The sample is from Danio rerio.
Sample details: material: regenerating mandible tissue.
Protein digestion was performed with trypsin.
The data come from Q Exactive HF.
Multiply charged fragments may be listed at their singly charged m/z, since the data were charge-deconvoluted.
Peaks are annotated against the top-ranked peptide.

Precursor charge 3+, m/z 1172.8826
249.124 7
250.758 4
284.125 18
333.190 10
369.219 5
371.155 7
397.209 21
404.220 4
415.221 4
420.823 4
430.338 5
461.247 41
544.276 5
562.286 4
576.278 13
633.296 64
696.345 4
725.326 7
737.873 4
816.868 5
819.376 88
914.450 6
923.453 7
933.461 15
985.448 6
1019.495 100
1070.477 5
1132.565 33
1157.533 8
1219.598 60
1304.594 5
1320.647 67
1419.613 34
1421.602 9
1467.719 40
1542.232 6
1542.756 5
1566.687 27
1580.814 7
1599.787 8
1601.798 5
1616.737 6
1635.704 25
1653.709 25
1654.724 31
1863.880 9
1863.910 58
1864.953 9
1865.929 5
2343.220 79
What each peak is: 333.190 = y3, 404.220 = y4, 461.247 = y5, 576.278 = y6, 633.296 = y7, 819.376 = y8, 1019.495 = y10, 1132.565 = y11, 1219.598 = y12, 1320.647 = y13, 1467.719 = y14, 1580.814 = y15, 1863.910 = y18, 249.124 = b2, 1419.613 = b13, 1566.687 = b14, 1653.709 = b15, 914.450 = y9-H2O, 923.453 = y18-H2O²⁺, 1635.704 = b15-H2O, 284.125 = internal GEP, 371.155 = internal GEPS, 397.209 = internal PGEL, 544.276 = internal PGELF, 1654.724 = b15+i
Interpretation: TFGEPSGSHQEYVFSPGELFTSLSLWGN(+0.98)GAGTR - near certain, 99%
Mods: deamidation on N28
Formula: C158H226N40O52
Calculated mass: 3515.6270 Da
Precursor error: -0.3 ppm
Matched intensity: 78%
Bonds covered: 16 of 32
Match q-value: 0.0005
Source protein: Jacalin 4 (jac4, E9QIV8)
Position in protein: 55-87
Precursor neutral mass: 3515.626 Da
Stretches of unproven order: T1-F2, G3-V13, P16-E18, S24-L25, G31-R33